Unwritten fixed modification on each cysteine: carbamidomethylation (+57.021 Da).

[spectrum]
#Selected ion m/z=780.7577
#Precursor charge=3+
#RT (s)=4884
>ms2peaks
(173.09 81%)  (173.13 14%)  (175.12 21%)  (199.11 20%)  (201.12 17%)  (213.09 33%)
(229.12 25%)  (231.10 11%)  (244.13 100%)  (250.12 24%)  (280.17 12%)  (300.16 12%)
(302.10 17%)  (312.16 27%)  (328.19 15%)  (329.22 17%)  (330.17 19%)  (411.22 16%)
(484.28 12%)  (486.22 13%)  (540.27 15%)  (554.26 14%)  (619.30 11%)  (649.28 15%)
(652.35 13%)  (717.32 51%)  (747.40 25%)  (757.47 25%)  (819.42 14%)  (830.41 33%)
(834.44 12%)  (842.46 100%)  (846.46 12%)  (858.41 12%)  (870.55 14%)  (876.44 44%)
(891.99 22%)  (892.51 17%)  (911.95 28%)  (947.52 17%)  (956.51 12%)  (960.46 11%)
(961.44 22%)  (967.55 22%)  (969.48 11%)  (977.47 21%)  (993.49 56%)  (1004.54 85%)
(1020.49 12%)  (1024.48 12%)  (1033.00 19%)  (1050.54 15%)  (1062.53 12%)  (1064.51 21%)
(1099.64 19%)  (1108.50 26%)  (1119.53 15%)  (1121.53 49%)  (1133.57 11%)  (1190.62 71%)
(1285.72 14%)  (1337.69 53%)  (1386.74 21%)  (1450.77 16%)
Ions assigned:
y1	175.12
y8	757.47
y9	870.55
y11	1099.64
y13	1386.74
y16++	842.46
y17++	891.99
y18++	956.51
b2	231.10
b3	330.17
y18-H2O++	947.52
b2-H2O	213.09
b3-H2O	312.16
b4-H2O	411.22
b5-H2O	540.27
b12-H2O	1337.69
int(VVE)	328.19
Potential peptides:
1. ETVVEVPTVTWNDIGGLAGVKR	high, 99%
Mods: none; Precursor error: +1.2 ppm; Intensity explained: 27%; Cleavages seen: 10 of 21; Protein match: Uncharacterized protein (Esi_0010_0010, D8LBW0); Observed mass: 2339.251 Da; Order not shown by the fragments: E1-T2, P7-V9, T10-W11, N12-D13, G15-K21

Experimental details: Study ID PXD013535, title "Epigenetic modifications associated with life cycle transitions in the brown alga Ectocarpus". Sample organism: Ectocarpus siliculosus. The sample: strain: Ec32; material: histones from isolated nuclei; extract: acid-extracted histones, SDS-PAGE gel band, protease digest. The digest was prepared with trypsin. Mass spectrometer Q Exactive HF-X, fragmentation HCD.